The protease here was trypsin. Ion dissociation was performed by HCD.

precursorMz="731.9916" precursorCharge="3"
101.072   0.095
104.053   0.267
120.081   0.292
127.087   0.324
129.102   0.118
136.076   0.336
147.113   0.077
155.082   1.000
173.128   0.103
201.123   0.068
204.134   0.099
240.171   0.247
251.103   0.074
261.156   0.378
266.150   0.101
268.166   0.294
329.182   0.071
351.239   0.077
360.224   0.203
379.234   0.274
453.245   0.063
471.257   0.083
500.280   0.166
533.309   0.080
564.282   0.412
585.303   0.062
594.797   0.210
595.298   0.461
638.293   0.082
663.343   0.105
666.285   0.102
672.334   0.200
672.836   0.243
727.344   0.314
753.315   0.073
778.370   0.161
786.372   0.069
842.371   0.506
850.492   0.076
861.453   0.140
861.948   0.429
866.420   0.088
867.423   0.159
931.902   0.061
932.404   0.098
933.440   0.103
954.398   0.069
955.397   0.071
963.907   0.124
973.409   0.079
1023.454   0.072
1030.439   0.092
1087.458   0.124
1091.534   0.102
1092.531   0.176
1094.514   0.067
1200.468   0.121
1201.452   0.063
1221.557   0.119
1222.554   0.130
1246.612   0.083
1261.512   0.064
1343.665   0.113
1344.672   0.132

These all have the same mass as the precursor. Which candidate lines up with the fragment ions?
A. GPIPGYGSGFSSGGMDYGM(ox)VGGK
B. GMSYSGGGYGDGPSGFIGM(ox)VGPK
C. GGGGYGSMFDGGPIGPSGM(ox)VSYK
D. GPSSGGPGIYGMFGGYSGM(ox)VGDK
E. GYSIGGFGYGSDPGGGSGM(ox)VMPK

A (GPIPGYGSGFSSGGMDYGM(ox)VGGK). Match counts for b and y ions: 18 for A, 1 for B, 1 for C, 2 for D and 1 for E.

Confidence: almost certain
Peak assignments:
m/z 104.053: imm M
m/z 120.081: imm F
m/z 127.087: a2
m/z 129.102: y1-18
m/z 136.076: imm Y
m/z 147.113: y1
m/z 155.082: b2
m/z 204.134: y2
m/z 240.171: a3
m/z 261.156: y3
m/z 268.166: b3
m/z 360.224: y4
m/z 500.280: y6-64
m/z 564.282: y6
m/z 585.303: b6
m/z 663.343: y7-64
m/z 727.344: y7
m/z 778.370: y8-64
m/z 786.372: b9
m/z 842.371: y8
m/z 931.902: y20-64^2
m/z 932.404: y20-64^2+i
m/z 933.440: b10
m/z 955.397: y9-18
m/z 963.907: y20^2
m/z 973.409: y9
m/z 1023.454: y11-64
m/z 1030.439: y10
m/z 1087.458: y11
m/z 1221.557: b14
m/z 1222.554: b14+i
m/z 1261.512: y13